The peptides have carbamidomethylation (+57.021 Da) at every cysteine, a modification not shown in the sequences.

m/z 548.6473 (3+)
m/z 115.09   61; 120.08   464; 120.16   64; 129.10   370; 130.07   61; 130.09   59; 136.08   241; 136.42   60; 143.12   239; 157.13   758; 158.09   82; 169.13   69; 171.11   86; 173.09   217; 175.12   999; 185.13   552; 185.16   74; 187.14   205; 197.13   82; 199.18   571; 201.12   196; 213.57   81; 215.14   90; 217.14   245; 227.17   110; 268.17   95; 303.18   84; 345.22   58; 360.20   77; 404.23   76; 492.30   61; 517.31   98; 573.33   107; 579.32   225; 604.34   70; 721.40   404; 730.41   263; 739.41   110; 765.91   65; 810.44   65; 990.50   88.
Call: IATIVRGPDAASFGIR
Certainty: confident
Modified residues: none
Formula: C73H122N22O21
Theoretical neutral mass: 1642.9155 Da
Explained intensity: 62%
Bond coverage: 7 of 15
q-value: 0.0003
Marked peaks: imm. F at 120.08 | GI-CO internal at 143.12 | a2 at 157.13 | y1-NH3 at 158.09 | GI internal at 171.11 | AT internal at 173.09 | y1 at 175.12 | b2 at 185.13 | TI-CO internal at 187.14 | TI-H2O internal at 197.13 | TI internal at 215.14 | b3-H2O at 268.17 | y3 at 345.22 | y4 at 492.30 | y5 at 579.32 | y7 at 721.40 | y14++ at 730.41 | y10 at 990.50

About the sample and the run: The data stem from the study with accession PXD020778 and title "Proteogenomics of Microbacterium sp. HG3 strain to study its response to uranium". Organism(s): Microbacterium sp. The sample: strain: HG3. Protease: trypsin. The measurements were made on Q Exactive HF.